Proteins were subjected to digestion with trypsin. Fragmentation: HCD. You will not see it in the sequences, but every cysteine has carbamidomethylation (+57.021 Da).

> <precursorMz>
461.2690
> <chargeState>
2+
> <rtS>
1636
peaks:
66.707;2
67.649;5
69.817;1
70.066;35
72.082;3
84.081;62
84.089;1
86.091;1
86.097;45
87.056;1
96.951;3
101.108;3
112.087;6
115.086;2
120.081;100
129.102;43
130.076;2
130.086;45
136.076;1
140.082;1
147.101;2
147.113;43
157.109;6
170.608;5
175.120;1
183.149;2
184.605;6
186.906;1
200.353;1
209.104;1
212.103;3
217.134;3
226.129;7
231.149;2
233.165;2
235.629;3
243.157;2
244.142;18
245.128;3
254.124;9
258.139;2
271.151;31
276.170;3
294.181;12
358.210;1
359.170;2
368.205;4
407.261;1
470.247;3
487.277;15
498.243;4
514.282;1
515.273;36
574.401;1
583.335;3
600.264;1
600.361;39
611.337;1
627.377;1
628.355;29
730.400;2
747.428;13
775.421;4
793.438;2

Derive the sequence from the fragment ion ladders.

Precursor record: m/z 461.2690 | charge 2+ | neutral mass 920.523 Da.

The y series goes from the C-terminus, and its starting value is water plus a proton (19.018):
y1 147.113: +128.095 = K
y2 294.181: +147.068 = F
y3 407.261: +113.080 = L/I
The last y ion falls 514.27 short of MH+, which corresponds to residues not identified by this step

b ladder as read from the N-terminus, with a proton (1.007) as the base:
b2 271.151: +270.144 = perhaps N + R (order unknown)
b3 368.205: +97.054 = P
b4 515.273: +147.068 = F
b5 628.355: +113.082 = L/I
b6 775.421: +147.066 = F
Whole peptide (MH+, less water) minus the last b ion: 128.10 = K

The steps fix [270.144]PFLFK, where a mass stands for residues that they leave open. Read L as L or I.

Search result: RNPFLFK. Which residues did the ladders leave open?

- RN: calculated 270.144, observed 270.144
Calculated mass 920.523 Da; observed 920.523 Da.

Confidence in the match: almost certain, 99%
Peaks accounted for: {"imm(F)": 120.081, "imm(K-NH3)": 84.081, "imm(L/I)": 86.097, "y1-NH3+": 130.086, "y1-H2O+": 129.102, "y1+": 147.113, "a5+": 600.361, "b4+": 515.273, "imm(P)": 70.066, "b2+": 271.151, "b5+": 628.355, "a4+": 487.277, "a6+": 747.428, "y2+": 294.181, "b2-NH3+": 254.124, "imm(R-NH3)": 112.087, "b6+": 775.421, "b3+": 368.205, "b4-NH3+": 498.243, "int. NP": 212.103, "int. PF-CO": 217.134, "int. PF": 245.128, "imm(K)": 101.108, "y2-H2O+": 276.170, "a2+": 243.157, "int. NPF": 359.170, "b4++": 258.139, "imm(N)": 87.056, "int. PFL": 358.210, "y3+": 407.261}